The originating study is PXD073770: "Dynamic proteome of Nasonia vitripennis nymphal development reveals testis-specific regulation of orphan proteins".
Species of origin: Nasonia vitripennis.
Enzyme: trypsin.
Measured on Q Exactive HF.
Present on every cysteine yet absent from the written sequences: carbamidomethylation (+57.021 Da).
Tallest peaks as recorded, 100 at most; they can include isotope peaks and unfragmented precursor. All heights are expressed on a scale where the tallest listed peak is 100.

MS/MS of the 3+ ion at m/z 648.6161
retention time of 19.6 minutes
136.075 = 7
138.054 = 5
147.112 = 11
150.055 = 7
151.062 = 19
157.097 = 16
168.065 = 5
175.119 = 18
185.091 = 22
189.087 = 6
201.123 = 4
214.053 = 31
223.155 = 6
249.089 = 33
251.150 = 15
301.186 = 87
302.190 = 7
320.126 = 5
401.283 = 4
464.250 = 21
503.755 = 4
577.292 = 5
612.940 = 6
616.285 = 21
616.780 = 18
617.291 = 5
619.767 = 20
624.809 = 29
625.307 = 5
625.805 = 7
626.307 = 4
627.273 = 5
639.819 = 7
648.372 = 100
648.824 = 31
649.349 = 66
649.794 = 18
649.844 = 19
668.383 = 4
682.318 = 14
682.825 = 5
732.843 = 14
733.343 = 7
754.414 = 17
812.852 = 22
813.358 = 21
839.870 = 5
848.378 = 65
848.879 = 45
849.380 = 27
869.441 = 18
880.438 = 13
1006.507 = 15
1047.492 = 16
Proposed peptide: TM(+15.99)ACTDGGQHDSHELLR (almost certain, 99%)
PTMs: oxidation on M2
Fragment ions:
- y1, 175.12
- b2-CH4SO, 185.09
- b2, 249.09
- b3, 320.13
- y3, 401.28
- y8++, 503.76
- y11-NH3++, 616.29
- y11++, 624.81
- y11++ isotope, 625.31
- y11++ 2nd isotope, 625.81
- y11++ 3rd isotope, 626.31
- y12++, 682.32
- y12++ isotope, 682.83
- y13++, 732.84
- y13++ isotope, 733.34
- y6, 754.41
- y14++, 812.85
- y14++ isotope, 813.36
- y15-NH3++, 839.87
- y15++, 848.38
- y15++ isotope, 848.88
- y15++ 2nd isotope, 849.38
- y7, 869.44
- y8, 1006.51